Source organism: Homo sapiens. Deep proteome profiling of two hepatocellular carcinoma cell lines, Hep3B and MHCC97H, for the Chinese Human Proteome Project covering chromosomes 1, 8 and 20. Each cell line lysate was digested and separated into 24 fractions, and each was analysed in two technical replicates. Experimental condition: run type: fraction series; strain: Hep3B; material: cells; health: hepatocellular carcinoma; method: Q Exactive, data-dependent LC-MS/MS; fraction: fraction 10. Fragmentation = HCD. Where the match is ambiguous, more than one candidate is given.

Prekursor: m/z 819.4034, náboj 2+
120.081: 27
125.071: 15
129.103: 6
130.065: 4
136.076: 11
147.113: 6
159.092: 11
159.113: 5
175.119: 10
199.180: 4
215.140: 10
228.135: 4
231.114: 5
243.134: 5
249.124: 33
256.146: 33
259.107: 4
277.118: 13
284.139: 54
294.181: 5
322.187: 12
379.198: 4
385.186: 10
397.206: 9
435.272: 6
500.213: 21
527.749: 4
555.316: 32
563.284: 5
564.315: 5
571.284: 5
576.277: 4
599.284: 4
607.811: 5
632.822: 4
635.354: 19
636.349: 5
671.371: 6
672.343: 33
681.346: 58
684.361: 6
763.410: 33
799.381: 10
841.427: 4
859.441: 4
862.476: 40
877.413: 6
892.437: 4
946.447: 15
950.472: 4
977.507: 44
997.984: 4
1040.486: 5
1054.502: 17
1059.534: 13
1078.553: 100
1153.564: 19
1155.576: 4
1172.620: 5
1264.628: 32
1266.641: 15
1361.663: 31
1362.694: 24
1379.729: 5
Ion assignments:
mz,ion
175.119,y1 +R
322.187,y2 +F
435.272,y3 +I
564.315,y4 +E
635.354,y5 +A
763.410,y6 +Q
862.476,y7 +V
977.507,y8 +D
1078.553,y9 +T
1264.628,y10 +W
632.822,y10^2
681.346,y11^2 +P
277.118,b2 +EF
672.343,y11-H2O^2
259.107,b2-H2O
249.124,a2
215.140,int(EI-CO)
228.135,int(VQ)
243.134,int(EI)
256.146,int(PW-CO)
284.139,int(PW)
385.186,int(PWT)
500.213,int(PWTD)
599.284,int(PWTDV)
120.081,imm. F
159.092,imm. W
Rank 1: EFPWTDVQAEIFR - secure, 99%
Mods: none
Chemical formula: C77H108N18O22
Theoretical neutral mass: 1636.7886 Da
Precursor error: +2.3 ppm
Explained intensity: 65%
Backbone bonds with an ion: 11 of 12
Source protein: Tubulin--tyrosine ligase-like protein 12 (TTLL12, Q14166)
Position in protein: 541-553
Observed mass: 1636.792 Da
Residues whose order the peaks leave open: E1-F2